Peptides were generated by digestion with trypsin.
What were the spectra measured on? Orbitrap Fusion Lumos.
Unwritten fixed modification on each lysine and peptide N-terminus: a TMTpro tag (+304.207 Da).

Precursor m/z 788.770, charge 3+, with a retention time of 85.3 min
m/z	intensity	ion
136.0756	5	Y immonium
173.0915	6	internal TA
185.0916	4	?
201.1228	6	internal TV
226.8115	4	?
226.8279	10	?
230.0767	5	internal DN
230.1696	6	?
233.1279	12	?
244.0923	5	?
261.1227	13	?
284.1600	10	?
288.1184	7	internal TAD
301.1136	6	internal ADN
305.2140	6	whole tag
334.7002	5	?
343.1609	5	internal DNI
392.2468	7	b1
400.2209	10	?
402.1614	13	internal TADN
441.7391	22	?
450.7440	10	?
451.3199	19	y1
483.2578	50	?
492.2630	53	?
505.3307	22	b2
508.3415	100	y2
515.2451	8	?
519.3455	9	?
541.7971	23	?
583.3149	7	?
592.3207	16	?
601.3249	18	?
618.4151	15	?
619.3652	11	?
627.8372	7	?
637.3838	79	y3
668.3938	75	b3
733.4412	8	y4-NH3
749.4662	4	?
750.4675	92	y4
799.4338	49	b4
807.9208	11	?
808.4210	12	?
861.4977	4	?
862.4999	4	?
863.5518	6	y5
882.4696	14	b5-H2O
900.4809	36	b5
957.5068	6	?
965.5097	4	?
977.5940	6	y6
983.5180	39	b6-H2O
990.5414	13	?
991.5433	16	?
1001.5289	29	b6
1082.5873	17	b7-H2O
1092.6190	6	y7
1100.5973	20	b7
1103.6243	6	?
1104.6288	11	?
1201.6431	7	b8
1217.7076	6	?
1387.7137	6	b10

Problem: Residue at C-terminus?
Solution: K, lysine.

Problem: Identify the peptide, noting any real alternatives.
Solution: SLYMTTVTADNILEGK
P(correct): 0.99

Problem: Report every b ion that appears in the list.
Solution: b1, b2, b3, b4, b5, b6, b7, b8 and b10.

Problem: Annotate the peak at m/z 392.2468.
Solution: The m/z 392.2468 peak is b1, meaning the first residue (S), charge 1+.

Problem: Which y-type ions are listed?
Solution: y1, y2, y3, y4, y5, y6 and y7.